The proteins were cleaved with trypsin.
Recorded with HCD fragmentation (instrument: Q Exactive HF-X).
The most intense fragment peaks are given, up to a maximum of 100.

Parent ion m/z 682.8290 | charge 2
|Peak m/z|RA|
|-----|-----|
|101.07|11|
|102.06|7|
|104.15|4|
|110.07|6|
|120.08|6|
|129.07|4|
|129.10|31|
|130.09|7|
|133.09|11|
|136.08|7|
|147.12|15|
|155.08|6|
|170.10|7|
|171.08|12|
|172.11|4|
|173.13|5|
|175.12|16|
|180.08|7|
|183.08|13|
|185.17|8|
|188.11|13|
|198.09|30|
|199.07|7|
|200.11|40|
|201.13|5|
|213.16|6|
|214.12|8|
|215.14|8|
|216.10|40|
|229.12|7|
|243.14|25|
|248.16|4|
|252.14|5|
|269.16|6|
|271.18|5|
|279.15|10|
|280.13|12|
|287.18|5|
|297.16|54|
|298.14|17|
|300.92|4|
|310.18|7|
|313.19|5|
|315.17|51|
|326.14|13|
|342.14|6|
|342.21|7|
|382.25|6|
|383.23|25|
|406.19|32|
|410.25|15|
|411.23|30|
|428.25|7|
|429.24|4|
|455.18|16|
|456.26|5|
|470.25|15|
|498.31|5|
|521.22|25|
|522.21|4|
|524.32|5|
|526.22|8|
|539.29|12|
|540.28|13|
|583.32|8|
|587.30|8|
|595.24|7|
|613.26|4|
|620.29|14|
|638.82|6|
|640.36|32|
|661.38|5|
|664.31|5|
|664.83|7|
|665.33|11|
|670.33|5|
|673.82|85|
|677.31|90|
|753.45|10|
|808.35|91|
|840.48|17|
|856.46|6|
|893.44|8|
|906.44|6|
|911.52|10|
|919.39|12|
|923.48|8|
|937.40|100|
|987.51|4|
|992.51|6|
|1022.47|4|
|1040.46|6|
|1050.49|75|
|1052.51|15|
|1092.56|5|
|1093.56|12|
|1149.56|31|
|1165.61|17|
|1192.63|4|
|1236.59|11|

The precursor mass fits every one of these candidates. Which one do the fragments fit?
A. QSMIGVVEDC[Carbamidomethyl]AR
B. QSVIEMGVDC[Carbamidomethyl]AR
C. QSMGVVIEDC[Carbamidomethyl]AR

(B)
b and y ions that find a matching peak: 6 for A, 13 for B and 6 for C.

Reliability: almost certain
Peak identities:
m/z 175.12: y1 +R
m/z 406.19: y3 +C[Carbamidomethyl]A
m/z 521.22: y4 +D
m/z 620.29: y5 +V
m/z 677.31: y6 +G
m/z 808.35: y7 +M
m/z 937.40: y8 +E
m/z 1050.49: y9 +I
m/z 1149.56: y10 +V
m/z 1236.59: y11 +S
m/z 216.10: b2 +QS
m/z 315.17: b3 +V
m/z 428.25: b4 +I
m/z 919.39: y8-H2O
m/z 198.09: b2-H2O
m/z 199.07: b2-NH3
m/z 297.16: b3-H2O
m/z 298.14: b3-NH3
m/z 410.25: b4-H2O
m/z 411.23: b4-NH3
m/z 539.29: b5-H2O
m/z 540.28: b5-NH3
m/z 670.33: b6-H2O
m/z 101.07: a1
m/z 188.11: a2
m/z 287.18: a3
m/z 673.82: parent-H2O 2+
m/z 185.17: int(VI-CO)
m/z 213.16: int(VI)
m/z 215.14: int(IE-CO)
m/z 243.14: int(IE)
m/z 342.21: int(VIE)
m/z 429.24: int(SVIE)
m/z 102.06: immonium E